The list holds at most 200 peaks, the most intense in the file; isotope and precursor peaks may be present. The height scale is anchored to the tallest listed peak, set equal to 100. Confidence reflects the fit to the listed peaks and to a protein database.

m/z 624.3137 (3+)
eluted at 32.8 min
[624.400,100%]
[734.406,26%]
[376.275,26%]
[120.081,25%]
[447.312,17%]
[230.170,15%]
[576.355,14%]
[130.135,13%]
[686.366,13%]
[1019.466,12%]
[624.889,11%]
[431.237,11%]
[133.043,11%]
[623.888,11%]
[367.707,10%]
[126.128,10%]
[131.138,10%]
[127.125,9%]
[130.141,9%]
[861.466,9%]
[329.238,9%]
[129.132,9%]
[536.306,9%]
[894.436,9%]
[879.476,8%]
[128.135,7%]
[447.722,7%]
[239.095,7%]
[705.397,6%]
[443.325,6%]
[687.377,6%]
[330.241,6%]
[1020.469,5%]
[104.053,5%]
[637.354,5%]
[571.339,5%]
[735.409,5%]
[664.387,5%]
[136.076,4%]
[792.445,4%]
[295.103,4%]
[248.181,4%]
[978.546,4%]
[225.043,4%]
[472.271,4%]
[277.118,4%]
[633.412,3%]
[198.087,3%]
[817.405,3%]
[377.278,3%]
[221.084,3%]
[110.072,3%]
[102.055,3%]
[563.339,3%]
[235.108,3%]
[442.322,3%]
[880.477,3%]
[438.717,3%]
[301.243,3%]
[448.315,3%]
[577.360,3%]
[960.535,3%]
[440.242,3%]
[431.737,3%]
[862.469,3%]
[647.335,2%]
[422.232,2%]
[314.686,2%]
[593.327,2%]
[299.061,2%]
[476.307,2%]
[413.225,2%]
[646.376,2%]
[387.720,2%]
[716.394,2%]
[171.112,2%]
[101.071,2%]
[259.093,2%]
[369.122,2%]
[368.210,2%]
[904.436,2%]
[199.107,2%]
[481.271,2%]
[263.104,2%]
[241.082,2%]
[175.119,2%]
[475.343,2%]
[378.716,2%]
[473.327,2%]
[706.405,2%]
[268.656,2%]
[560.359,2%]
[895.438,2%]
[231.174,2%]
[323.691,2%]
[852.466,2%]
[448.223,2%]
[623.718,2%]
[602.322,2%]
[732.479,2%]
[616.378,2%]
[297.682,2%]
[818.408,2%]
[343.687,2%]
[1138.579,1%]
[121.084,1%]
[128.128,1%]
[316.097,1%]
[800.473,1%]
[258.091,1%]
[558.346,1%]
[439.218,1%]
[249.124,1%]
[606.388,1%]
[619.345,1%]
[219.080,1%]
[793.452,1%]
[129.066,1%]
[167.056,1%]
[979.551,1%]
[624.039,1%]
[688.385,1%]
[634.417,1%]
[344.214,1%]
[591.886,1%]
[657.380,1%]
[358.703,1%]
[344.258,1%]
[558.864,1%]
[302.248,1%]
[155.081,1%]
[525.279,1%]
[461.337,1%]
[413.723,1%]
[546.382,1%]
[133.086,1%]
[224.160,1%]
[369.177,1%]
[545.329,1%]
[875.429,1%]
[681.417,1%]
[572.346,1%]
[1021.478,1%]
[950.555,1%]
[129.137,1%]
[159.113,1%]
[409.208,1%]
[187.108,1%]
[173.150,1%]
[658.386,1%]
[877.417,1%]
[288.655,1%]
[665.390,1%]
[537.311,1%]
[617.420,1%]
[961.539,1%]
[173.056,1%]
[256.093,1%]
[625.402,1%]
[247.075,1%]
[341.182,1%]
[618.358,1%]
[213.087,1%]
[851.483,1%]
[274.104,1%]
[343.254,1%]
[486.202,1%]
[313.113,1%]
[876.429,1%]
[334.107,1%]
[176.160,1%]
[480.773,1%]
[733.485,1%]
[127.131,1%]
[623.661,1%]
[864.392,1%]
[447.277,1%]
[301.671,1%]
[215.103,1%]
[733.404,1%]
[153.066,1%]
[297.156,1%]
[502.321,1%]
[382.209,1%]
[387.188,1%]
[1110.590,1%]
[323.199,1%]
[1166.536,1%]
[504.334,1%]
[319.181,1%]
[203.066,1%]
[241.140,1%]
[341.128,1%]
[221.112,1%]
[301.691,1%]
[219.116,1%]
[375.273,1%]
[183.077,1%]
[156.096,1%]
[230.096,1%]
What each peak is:
* 376.275 = y1 +K(+229.16)
* 447.312 = y2 +A
* 224.160 = y2^2
* 576.355 = y3 +E
* 705.397 = y4 +E
* 852.466 = y5 +F
* 344.214 = b1 +(+229.16)-N
* 472.271 = b2 +Q
* 571.339 = b3 +V
* 686.366 = b4 +D
* 817.405 = b5 +M
* 904.436 = b6 +S
* 1019.466 = b7 +D
* 1166.536 = b8 +F
* 558.346 = y3-H2O
* 316.097 = internal-DMS-H2O
* 334.107 = internal-DMS
* 101.071 = imm(Q)
* 102.055 = imm(E)
* 104.053 = imm(M)
* 120.081 = imm(F)
* 230.170 = intact tag
* 126.128 = tag reporter
* 127.125 = tag reporter
* 127.131 = tag reporter
* 128.128 = tag reporter
* 128.135 = tag reporter
* 129.132 = tag reporter
* 129.137 = tag reporter
* 130.135 = tag reporter
* 130.141 = tag reporter
* 131.138 = tag reporter
* 121.084 = imm(F) M+1
* 231.174 = intact tag M+1
* 377.278 = y1 M+1
* 448.315 = y2 M+1
* 572.346 = b3 M+1
* 577.360 = y3 M+1
* 706.405 = y4 M+1
* 818.408 = b5 M+1
* 1020.469 = b7 M+1
* 1021.478 = b7 M+2
Putative peptide: (+229.16)-NQVDMSDFEEAK(+229.16) (confidence 0.99)
Theoretical neutral mass: 1869.9184 Da
Precursor error: +0.5 ppm
Explained intensity: 34%
Cleavages seen: 11 of 11
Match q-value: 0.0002
Protein: ATP-dependent zinc metalloprotease FtsH (ftsH, A0ABX6NET4)
Protein positions: 379-390
Species: Oceanidesulfovibrio marinus
Observed mass: 1869.919 Da
Probably co-isolated: (+229.16)-VFSTQSVC(+57.02)PTC(+57.02)K(+229.16)/3 at m/z 624.66, with b2 476.307, y2 536.306, b3 563.339, y3 637.354, b4 664.387, y4 734.406, b5 792.445, b6 879.476, y5 894.436, b7 978.546, b8 1138.579

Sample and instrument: The sample derives from Oceanidesulfovibrio marinus. Proteolysis: trypsin. Instrument and fragmentation method: Q Exactive Plus, HCD.